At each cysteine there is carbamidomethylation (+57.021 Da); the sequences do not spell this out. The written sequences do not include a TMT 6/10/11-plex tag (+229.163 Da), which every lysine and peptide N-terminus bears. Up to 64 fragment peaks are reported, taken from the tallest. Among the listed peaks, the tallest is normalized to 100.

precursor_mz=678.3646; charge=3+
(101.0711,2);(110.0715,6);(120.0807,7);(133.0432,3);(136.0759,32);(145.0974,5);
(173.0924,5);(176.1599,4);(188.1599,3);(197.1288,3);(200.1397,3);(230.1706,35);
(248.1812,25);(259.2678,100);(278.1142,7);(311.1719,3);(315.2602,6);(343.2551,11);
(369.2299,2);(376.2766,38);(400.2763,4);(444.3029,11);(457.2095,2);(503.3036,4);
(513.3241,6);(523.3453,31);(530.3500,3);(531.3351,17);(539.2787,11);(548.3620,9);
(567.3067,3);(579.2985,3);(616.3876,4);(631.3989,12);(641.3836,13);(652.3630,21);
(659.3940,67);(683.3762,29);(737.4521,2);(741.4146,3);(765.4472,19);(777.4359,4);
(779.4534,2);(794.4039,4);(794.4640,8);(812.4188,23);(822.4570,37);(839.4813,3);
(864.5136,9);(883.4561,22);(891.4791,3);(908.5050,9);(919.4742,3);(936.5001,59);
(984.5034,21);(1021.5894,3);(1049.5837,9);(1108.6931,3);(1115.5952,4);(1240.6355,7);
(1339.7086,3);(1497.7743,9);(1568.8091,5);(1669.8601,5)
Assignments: y1 +K (376.2766), y2 +F (523.3453), y3 +C (683.3762), y4 +E (812.4188), y5 +A (883.4561), y6 +T (984.5034), b1 +I (343.2551), b2 +T (444.3029), b3 +S (531.3351), b4 +Q (659.3940), b5 +Y (822.4570), b6 +N (936.5001), b7 +I (1049.5837), y4-H2O (794.4039), b3-H2O (513.3241), b4-H2O (641.3836), b6-NH3 (919.4742), a1 (315.2602), a4 (631.3989), a5 (794.4640), a6 (908.5050), a7 (1021.5894), internal TA-CO (145.0974), internal TA (173.0924), internal YN (278.1142), immonium Q (101.0711), immonium F (120.0807), immonium C(cam) (133.0432), immonium Y (136.0759), tag ion (230.1706)
Suggested sequence: ITSQYNITAECFK
Estimated probability: 99%
Mods: only the fixed ones; Molecular formula: C85[13C]8H147N19[15N]2O27S; Monoisotopic mass: 2032.0705 Da; Precursor mass error: +0.7 ppm; Share of listed intensity explained: 64%; Backbone bonds with an ion: 12 of 12; Protein's organism: Bacillus subtilis; Precursor neutral mass: 2032.072 Da; Peptide ends: one end was not made by the enzyme; Residues whose order the peaks leave open: none

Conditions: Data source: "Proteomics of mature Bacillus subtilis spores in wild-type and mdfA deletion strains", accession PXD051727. Sample species: Bacillus subtilis PY79. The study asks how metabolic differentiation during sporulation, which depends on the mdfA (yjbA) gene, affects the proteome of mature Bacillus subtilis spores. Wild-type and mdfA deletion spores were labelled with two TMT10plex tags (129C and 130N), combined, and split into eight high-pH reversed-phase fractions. Experimental condition: strain: PY79; material: mature spores; extract: high pH reversed-phase peptide fraction; fraction: 5. Enzymatic digestion was performed using trypsin. Analysis was carried out on Orbitrap Fusion.